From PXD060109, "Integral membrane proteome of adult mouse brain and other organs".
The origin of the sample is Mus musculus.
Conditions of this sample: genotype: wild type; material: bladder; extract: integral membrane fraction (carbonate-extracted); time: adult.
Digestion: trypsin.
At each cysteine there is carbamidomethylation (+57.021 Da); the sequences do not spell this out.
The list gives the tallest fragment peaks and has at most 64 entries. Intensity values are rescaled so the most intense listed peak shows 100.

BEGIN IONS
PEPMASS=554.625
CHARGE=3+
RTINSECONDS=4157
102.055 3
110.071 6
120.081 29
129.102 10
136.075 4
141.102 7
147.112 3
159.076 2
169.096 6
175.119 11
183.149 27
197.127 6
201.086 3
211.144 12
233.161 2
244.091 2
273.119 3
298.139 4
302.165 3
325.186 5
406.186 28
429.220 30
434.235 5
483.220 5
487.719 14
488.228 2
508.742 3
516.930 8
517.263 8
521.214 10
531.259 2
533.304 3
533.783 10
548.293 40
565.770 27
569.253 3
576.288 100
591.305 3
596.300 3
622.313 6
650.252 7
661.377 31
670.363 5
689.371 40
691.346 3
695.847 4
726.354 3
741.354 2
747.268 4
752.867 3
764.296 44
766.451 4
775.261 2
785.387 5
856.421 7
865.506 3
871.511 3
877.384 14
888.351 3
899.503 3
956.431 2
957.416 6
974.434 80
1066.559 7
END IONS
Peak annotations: y1 175.119 | y4 434.235 | y5 533.304 | y6 670.363 | y7 785.387 | y8 856.421 | y10 1066.559 | y10 2+ 533.783 | y14 2+ 726.354 | y15 3+ 516.930 | b2 211.144 | b6 596.300 | a2 183.149 | imm. E 102.055 | imm. H 110.071 | y15 3+ iso1 517.263
Suggested sequence: IPAEANPLADHVSATR
P(correct): 0.90
Formula: C71H116N22O24
Calculated mass: 1660.8533 Da
Bonds covered: 9 of 15
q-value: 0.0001
Protein: E3 ubiquitin-protein ligase MARCHF5 (Marchf5, Q3KNM2)
Species: Mus musculus
Residues the ladder does not order: A3-N6, P7-L8, S13-T15